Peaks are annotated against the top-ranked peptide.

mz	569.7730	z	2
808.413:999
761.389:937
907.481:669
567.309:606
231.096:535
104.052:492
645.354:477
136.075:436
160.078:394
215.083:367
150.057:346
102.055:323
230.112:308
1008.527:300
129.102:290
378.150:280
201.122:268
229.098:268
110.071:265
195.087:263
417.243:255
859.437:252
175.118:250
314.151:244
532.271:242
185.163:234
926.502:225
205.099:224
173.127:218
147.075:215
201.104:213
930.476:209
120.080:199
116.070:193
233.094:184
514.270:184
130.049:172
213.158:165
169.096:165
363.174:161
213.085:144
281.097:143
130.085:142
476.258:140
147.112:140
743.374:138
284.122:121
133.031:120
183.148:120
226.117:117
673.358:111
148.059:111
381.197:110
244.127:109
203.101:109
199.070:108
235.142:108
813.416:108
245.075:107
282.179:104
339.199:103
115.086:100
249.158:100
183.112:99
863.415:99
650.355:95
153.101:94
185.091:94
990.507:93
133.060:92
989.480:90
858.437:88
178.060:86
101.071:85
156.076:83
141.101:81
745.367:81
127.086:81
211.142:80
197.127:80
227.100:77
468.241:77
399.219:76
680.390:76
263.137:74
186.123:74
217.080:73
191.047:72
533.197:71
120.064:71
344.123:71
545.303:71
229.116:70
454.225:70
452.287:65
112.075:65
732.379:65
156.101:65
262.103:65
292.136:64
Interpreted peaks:
imm M	104.05
imm H	110.07
y1+	150.06
b2+	195.09
y2+	281.10
b3+	292.14
b4+	363.17
y3+	378.15
b8++	381.20
b5+	476.26
b8-H2O+	743.37
b8+	761.39
b9+	858.44
b10+	989.48
Best candidate: GHPALGLDPMM
Conf.: high, 99%
PTMs: none
Molecular formula: C49H79N13O14S2
Calculated mass: 1137.5311 Da
Mass error: +0.3 ppm
Protein match: CO-methylating acetyl-CoA synthase (cdhC, A0ABX6J5X2)
Species: Blautia producta
Measured neutral mass: 1137.531 Da
Likely also present: MTVYIDLER, charge 2, m/z 570.29; its peaks: y1+ 175.12, b2+ 233.09, y3+ 417.24, y4+ 532.27, y5+ 645.35, y6+ 808.41, y7+ 907.48, y8+ 1008.53

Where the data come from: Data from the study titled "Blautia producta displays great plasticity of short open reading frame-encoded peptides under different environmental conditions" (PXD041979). The sample is from Blautia producta ATCC 27340 = DSM 2950. Sample details: strain: DSM 2950; genome: CP039126; material: cells; time: exponential phase; medium: YCFA; extract: low-molecular-weight fraction, basic depletion (ACN/TEAB). The protease used was trypsin. Tandem mass spectra were obtained by HCD.